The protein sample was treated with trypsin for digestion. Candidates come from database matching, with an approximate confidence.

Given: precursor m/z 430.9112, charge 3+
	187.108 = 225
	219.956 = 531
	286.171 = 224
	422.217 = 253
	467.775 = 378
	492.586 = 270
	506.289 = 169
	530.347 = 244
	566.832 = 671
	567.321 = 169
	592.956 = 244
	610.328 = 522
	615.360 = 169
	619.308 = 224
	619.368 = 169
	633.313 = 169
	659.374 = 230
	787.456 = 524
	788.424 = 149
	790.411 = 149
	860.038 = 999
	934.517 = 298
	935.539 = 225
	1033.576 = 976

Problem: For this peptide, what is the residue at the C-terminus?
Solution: Residue: arginine (R).

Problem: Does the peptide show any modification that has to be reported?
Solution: No modifications to list.

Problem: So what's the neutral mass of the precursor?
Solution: M = (m/z − 1.00728) × 3 = 1289.712 Da.

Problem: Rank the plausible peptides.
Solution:
* ASVVFQELNKR: 99%

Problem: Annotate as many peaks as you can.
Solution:
530.347 y4+
659.374 y5+
787.456 y6+
934.517 y7+
1033.576 y8+
566.832 y9++